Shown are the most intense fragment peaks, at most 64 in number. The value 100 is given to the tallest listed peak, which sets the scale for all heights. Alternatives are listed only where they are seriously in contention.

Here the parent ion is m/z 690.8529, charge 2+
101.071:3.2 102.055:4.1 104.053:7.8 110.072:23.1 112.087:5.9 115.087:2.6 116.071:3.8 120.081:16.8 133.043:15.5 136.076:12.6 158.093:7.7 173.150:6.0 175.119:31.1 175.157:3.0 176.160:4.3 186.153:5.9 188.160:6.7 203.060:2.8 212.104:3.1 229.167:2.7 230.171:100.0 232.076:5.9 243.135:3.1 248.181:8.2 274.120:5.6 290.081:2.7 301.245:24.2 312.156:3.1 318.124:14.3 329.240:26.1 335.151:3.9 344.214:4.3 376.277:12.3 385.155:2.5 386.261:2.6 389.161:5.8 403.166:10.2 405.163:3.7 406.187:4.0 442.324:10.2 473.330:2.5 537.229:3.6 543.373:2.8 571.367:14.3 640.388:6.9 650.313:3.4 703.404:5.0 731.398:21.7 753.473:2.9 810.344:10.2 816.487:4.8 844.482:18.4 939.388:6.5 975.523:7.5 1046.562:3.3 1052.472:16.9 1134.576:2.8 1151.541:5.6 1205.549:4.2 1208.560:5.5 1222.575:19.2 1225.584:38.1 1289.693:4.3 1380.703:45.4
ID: [TMT6plex]-VLEC[Carbamidomethyl]LMAC[Carbamidomethyl]R - high
PTMs: a TMT 6/10/11-plex tag on the N-terminus, carbamidomethylation on C4 and carbamidomethylation on C8 | Chemical formula: C54[13C]4H102N15[15N]O16S3 | Error: -1.0 ppm | Share of listed intensity explained: 65% | Backbone bonds with an ion: 8 of 8 | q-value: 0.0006 | Organism: Homo sapiens | Neutral mass: 1379.691 Da | Order not shown by the fragments: none
Peak labels:
y1+	175.119
y2+	335.151
y3+	406.187
y4+	537.229
y5+	650.313
y6+	810.344
y7+	939.388
y8+	1052.472
b1+	329.240
b2+	442.324
b3+	571.367
b4+	731.398
b5+	844.482
b6+	975.523
b7+	1046.562
y1-NH3+	158.093
y2-NH3+	318.124
y3-NH3+	389.161
a1+	301.245
a3+	543.373
a4+	703.404
a5+	816.487
parent+	1380.703
LEC[Carbamidomethyl]-H2O internal	385.155
LEC[Carbamidomethyl] internal	403.166
C[Carbamidomethyl]LM internal	405.163
imm E	102.055
imm M	104.053
imm R-NH3	112.087
imm C(cam)	133.043
tag ion	230.171

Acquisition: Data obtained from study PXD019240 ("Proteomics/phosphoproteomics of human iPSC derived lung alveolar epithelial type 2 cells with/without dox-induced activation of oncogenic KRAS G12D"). Biological source: Homo sapiens. Conditions of this sample: strain: iPSC line with NKX2-1 GFP and SFTPC tdTomato reporters; material: iPSC-derived alveolar epithelial type 2 cells; genotype: doxycycline-inducible KRAS G12D in AAVS1; extract: whole proteome; tmt mix: doxycycline vs vehicle. The protein sample was treated with trypsin for digestion. MS instrument: Q Exactive HF-X. Processing: isotope clusters collapsed and converted to charge 1; other peaks left as measured.